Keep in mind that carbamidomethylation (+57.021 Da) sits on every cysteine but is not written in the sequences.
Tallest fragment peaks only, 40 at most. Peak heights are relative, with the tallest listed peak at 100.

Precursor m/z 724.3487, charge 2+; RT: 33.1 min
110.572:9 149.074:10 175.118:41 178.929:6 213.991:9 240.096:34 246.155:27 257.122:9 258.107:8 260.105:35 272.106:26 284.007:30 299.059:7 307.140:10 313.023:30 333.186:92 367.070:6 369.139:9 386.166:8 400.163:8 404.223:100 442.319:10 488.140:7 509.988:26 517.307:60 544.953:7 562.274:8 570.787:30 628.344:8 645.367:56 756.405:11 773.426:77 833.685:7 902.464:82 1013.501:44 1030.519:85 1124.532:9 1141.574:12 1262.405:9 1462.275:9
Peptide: ASMQQQ(deam)QQLASAR
Certainty: near certain, 99%
Calculated mass: 1446.6885 Da
Cleavages seen: 9 of 12
Protein match: Chromatin target of PRMT1 protein (CHTOP, Q9Y3Y2)
Location: 39-51
Neutral mass: 1446.683 Da
Matched peaks: 175.118 y1 | 246.155 y2 | 257.122 internal-QQ | 258.107 internal-QQ(deam) | 260.105 internal-MQ | 272.106 b3-H2O | 333.186 y3 | 386.166 internal-QQQ(deam) | 400.163 b4-H2O | 404.223 y4 | 517.307 y5 | 570.787 y10-H2O²⁺ | 628.344 y6-NH3 | 645.367 y6 | 773.426 y7 | 902.464 y8 | 1013.501 y9-NH3 | 1030.519 y9

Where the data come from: The sample material stems from Homo sapiens. Enzyme: trypsin. Peptide fragmentation: HCD.